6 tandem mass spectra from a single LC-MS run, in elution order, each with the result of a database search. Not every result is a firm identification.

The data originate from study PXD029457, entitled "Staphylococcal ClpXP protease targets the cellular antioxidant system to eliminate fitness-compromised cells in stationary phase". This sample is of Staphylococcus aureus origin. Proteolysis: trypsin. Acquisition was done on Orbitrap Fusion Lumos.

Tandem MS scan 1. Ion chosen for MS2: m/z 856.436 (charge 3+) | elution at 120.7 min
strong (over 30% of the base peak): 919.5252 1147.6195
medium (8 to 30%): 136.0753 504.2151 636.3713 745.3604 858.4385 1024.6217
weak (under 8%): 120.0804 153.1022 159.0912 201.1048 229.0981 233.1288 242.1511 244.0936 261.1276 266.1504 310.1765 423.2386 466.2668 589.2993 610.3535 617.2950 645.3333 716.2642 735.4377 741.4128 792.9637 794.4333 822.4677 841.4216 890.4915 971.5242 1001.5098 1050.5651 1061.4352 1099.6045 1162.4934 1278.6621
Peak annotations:
919.5252 y9+
1147.6195 y11+
136.0753 Y immonium
636.3713 y6+
858.4385 b7+
745.3604 b6+
504.2151 b4+
1050.5651 y10+
617.2950 b5+
822.4677 y8+
466.2668 y4+
261.1276 b2+
735.4377 y7+
589.2993 a5+
971.5242 b8+
233.1288 a2+
244.0936 int. NE
242.1511 int. IQ
310.1765 y2+
Putative peptide: M[+15.9949]LNEIQILNN[+0.9840]GYPMPSVGLGVYK [75%]; else M[+15.9949]LNEIQILN[+0.9840]NGYPMPSVGLGVYK [10%]

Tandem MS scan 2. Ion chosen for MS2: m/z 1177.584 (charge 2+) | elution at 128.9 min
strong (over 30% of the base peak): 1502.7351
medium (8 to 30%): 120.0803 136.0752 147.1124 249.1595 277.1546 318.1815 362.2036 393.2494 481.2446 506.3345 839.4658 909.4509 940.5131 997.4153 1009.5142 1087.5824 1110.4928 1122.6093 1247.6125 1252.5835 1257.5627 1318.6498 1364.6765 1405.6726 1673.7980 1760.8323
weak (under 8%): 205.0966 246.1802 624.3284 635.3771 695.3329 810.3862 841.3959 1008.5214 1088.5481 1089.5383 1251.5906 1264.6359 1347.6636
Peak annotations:
1502.7351 y13+
1247.6125 y10+
249.1595 a2+
136.0752 Y immonium
1318.6498 y11+
277.1546 b2+
940.5131 y8+
1760.8323 y16+
1405.6726 y12+
839.4658 y7+
318.1815 int. LFG
1673.7980 y15+
120.0803 F immonium
481.2446 b4+
1087.5824 y9+
147.1124 y1+
506.3345 y4+
393.2494 y3+
635.3771 y5+
205.0966 int. FG
1089.5383 b11-H2O+
246.1802 y2+
Putative peptide: YLFGLSGNPSAC[+57.0215]FTGFELFVK [99%]
Modified residues: carbamidomethylation on C12

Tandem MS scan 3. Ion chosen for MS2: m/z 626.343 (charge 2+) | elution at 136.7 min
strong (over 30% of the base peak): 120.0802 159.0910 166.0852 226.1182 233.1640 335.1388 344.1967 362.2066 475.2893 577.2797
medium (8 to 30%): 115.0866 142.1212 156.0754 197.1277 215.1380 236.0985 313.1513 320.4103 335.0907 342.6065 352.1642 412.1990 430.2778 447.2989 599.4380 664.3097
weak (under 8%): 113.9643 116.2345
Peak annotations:
159.0910 W immonium
344.1967 b3-H2O+
120.0802 F immonium
226.1182 int. PQ
362.2066 b3+
475.2893 b4+
166.0852 y1+
577.2797 y4+
664.3097 y5+
313.1513 int. SPQ
352.1642 y2+
412.1990 int. PQW
215.1380 b2+
197.1277 b2-H2O+
Putative peptide: LTFIISPQWF [99%]
Modified residues: none

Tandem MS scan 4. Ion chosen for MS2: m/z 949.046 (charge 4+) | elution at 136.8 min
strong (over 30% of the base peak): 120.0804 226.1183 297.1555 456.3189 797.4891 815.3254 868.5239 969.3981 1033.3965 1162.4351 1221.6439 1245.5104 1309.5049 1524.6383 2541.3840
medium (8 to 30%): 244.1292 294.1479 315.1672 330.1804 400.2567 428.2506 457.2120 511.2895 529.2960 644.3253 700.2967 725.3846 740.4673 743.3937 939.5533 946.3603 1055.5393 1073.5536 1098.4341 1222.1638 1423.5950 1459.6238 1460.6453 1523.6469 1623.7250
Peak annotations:
797.4891 y9+
456.3189 y4+
868.5239 y10+
740.4673 y8+
Putative peptide: VVPSPQPISIVELDSIETLITHGTLVIAAGGGGIPVIK as its M+2 isotope [60%]; else something unlisted [40%]

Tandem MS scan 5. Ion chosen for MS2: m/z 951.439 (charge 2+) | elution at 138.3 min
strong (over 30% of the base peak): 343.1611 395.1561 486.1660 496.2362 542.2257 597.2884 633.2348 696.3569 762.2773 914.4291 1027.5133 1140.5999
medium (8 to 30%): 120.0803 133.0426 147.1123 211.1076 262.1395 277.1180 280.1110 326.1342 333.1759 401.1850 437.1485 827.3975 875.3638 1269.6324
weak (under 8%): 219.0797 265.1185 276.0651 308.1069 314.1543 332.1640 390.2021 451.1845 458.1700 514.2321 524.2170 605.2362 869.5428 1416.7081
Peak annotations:
914.4291 y8+
486.1660 b4+
1027.5133 y9+
597.2884 y5+
762.2773 b6+
1140.5999 y10+
496.2362 y4+
633.2348 b5+
696.3569 y6+
333.1759 y3+
326.1342 b3+
827.3975 y7+
211.1076 b2+
437.1485 int. C[+57.0215]FE
133.0426 C(cam) immonium
262.1395 y2+
1269.6324 y11+
277.1180 int. FE
120.0803 F immonium
875.3638 b7+
280.1110 int. C[+57.0215]F-CO
147.1123 y1+
605.2362 a5+
451.1845 int. TYAD
276.0651 int. DC[+57.0215]
332.1640 int. LSM
265.1185 int. TY
390.2021 int. FEL
1416.7081 y12+
308.1069 int. C[+57.0215]F
314.1543 int. LSM-H2O
458.1700 a4+
219.0797 int. SM
Putative peptide: IN[-17.0265]DC[+57.0215]FELLSMVTYADK [75%]; else something unlisted [25%]

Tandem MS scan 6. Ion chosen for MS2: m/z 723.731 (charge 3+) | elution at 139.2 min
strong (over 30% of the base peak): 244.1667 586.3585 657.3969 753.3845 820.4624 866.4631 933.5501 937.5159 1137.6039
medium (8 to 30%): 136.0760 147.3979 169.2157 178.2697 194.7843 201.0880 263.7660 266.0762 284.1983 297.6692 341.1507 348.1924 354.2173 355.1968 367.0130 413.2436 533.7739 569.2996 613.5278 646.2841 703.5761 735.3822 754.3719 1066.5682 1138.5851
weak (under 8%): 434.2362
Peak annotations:
820.4624 y7+
866.4631 b7+
937.5159 b8+
657.3969 y6+
753.3845 b6+
933.5501 y8+
586.3585 y5+
1137.6039 b10+
244.1667 y2+
413.2436 b3+
201.0880 int. AE
569.2996 b10++
533.7739 b9++
136.0760 Y immonium
284.1983 b2+
735.3822 b6-H2O+
355.1968 y3-NH3+
348.1924 int. LYA
354.2173 y3-H2O+
341.1507 int. PQD
Putative peptide: [+42.0106]-KLEPQDIAEAVLYALTQPK [65%]; else K[+42.0106]LEPQDIAEAVLYALTQPK [25%]
Positional isomers that this scan does not fully resolve.